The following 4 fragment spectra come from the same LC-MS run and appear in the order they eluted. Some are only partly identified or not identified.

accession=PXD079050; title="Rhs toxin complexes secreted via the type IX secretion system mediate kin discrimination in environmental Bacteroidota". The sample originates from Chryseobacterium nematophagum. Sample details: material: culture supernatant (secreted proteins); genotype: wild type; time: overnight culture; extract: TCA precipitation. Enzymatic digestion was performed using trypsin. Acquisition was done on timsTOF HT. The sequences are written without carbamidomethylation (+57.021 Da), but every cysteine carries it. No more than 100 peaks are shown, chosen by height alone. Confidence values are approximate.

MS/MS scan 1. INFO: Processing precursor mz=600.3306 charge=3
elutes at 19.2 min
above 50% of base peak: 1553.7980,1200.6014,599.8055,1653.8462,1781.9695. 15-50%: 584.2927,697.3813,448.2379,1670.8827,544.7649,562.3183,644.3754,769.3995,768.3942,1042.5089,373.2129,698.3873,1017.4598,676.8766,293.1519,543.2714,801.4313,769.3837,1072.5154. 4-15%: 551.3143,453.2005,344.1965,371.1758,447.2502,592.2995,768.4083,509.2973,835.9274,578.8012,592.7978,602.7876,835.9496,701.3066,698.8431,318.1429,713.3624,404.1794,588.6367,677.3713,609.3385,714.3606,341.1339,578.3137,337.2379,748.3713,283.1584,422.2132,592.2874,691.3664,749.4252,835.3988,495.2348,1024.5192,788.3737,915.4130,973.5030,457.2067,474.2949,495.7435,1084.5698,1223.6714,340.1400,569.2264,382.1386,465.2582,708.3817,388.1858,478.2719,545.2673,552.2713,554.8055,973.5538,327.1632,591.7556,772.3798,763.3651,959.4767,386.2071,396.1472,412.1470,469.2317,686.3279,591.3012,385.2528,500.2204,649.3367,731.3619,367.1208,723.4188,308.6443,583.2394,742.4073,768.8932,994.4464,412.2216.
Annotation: 1553.7980 b14; 1653.8462 y15-NH3; 448.2379 y4; 1670.8827 y15; 644.3754 b6; 768.3942 b14-H2O++; 1042.5089 y9; 373.2129 internal TGTI; 293.1519 y5++; 835.9496 y15++; 698.8431 y13-H2O++; 578.3137 y10++; 1024.5192 y9-H2O; 1084.5698 b10-NH3; 388.1858 internal QTGT; 478.2719 b9-NH3++; 763.3651 y14-NH3++; 469.2317 y8-H2O++; 385.2528 b3; 768.8932 b14-H2O++ isotope
Suggested sequence: KKQTGTISQQ[+0.9840]LHSDVK [50%] or KKQTGTISQ[+0.9840]QLHSDVK [45%]

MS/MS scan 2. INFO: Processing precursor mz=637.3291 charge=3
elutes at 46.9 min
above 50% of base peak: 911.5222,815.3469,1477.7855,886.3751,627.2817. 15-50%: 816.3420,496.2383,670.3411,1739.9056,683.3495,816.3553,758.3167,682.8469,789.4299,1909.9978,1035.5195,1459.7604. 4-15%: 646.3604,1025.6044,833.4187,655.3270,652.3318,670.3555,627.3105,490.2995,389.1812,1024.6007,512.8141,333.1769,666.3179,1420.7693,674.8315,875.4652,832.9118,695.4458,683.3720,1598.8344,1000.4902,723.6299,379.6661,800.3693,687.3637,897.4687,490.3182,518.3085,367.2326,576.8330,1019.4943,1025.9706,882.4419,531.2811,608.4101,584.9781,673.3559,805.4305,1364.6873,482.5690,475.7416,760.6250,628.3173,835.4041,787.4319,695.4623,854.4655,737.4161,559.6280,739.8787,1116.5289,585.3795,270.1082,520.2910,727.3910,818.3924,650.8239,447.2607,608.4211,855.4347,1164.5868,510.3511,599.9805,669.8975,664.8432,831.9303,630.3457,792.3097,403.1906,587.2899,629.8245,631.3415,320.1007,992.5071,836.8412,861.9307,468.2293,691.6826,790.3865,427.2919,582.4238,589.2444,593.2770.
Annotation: 911.5222 b9; 815.3469 y7; 886.3751 y8; 627.2817 y5; 496.2383 y4; 816.3553 y7 isotope; 758.3167 y6; 1025.6044 b10 isotope; 1024.6007 b10; 512.8141 b10++; 333.1769 y3; 695.4458 b7; 379.6661 y6++; 367.2326 internal PGLV; 576.8330 b12++; 882.4419 b17++; 608.4101 b6; 447.2607 b9-H2O++
Suggested sequence: KLPGLVSTDIAGMMYQ[+0.9840]GK [95%]
Modifications: deamidation on Q16
Chemical formula: C84H140N20O26S2
Matched intensity: 37%
Bond coverage: 10 of 17
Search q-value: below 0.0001

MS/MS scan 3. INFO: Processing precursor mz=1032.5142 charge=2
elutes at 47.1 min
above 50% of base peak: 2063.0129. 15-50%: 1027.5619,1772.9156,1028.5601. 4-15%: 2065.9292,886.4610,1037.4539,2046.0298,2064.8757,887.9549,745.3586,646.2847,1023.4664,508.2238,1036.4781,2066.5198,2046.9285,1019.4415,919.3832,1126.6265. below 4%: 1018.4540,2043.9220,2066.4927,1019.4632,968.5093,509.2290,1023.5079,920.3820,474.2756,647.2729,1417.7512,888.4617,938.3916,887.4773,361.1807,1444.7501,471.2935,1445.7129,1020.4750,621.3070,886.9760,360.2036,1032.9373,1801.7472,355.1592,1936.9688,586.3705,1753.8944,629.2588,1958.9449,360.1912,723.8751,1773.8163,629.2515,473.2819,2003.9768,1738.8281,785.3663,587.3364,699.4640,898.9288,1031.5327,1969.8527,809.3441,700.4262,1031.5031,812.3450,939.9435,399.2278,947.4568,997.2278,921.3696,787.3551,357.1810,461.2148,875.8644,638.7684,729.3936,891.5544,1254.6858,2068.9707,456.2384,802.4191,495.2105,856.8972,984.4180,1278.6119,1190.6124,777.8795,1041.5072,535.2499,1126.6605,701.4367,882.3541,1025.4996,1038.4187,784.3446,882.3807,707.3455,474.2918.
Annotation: 1027.5619 y9; 1028.5601 y9 isotope; 886.4610 y16++; 646.2847 b6; 1036.4781 b9; 1019.4415 b9-NH3; 919.3832 b8-H2O; 1126.6265 y10; 1018.4540 b9-H2O; 1019.4632 b9-H2O isotope; 1023.5079 precursor-NH3++; 920.3820 b8-H2O isotope; 1417.7512 y12; 361.1807 a3; 1020.4750 b9-H2O 2nd isotope; 360.2036 y3; 355.1592 internal PAGE; 586.3705 y5; 1753.8944 y16-H2O; 629.2588 b6-NH3; 473.2819 y4; 699.4640 y6; 809.3441 b7; 1254.6858 y11; 802.4191 y14++
Suggested sequence: QYPAGEYQVPCALIIGQR with an M+1 precursor [65%] or QYPAGEYQ[+0.9840]VPCALIIGQR [15%] or Q[+0.9840]YPAGEYQVPCALIIGQR [5%]

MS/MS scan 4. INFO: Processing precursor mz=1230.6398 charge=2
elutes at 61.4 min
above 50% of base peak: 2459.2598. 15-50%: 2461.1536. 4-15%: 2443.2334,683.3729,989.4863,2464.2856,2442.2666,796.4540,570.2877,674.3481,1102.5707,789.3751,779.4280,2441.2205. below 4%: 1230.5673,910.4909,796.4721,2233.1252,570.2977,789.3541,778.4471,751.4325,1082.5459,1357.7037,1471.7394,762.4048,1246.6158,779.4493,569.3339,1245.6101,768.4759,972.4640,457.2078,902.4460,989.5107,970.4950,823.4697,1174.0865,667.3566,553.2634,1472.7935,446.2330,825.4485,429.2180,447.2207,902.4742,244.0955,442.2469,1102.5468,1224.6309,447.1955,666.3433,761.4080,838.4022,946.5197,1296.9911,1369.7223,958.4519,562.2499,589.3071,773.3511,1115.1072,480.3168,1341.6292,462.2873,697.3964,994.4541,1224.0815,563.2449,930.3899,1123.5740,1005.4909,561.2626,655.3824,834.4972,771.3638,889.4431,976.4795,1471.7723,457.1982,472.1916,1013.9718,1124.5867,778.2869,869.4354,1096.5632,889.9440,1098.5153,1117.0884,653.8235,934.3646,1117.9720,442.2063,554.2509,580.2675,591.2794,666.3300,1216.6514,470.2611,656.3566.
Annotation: 683.3729 b6; 989.4863 y9; 796.4540 b7; 570.2877 b5; 674.3481 y6; 1102.5707 y10; 789.3751 y7; 779.4280 b7-NH3; 910.4909 b8; 2233.1252 y20; 778.4471 b7-H2O; 1082.5459 b10; 1246.6158 b11 isotope; 779.4493 b7-H2O isotope; 1245.6101 b11; 972.4640 y9-NH3; 902.4460 y8; 1174.0865 y21++; 553.2634 b5-NH3; 446.2330 y4; 666.3433 b6-NH3; 561.2626 y5; 771.3638 y7-H2O; 889.4431 y16++; 1471.7723 b13; 889.9440 y16++ isotope; 470.2611 internal NELI
Suggested sequence: LNVNELINGN[+0.9840]YLISLDLDNGQK [70%] or LNVNELIN[+0.9840]GNYLISLDLDNGQK [25%]